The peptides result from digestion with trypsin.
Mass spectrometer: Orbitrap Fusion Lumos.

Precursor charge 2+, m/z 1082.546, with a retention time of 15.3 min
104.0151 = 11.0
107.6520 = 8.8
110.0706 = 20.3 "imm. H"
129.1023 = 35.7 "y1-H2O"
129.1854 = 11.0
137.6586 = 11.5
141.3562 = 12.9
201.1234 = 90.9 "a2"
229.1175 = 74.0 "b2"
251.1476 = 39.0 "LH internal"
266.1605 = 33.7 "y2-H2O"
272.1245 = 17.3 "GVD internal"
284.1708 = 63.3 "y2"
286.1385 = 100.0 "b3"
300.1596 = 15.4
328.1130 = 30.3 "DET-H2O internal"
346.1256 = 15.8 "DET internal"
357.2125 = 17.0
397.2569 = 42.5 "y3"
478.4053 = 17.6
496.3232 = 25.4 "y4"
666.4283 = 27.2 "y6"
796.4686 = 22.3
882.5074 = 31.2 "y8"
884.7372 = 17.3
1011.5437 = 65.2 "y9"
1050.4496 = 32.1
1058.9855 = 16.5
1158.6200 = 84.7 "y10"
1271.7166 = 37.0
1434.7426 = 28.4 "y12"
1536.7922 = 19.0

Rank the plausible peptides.
DIGVDETYLFESEGLVLHK, confident

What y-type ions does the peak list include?
y2, y3, y4, y6, y8, y9, y10 and y12.

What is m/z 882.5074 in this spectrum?
The peak at m/z 882.5074 is the ion y8, which here means the last 8 residues (SEGLVLHK), charge 1+.

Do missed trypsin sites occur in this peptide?
No, none.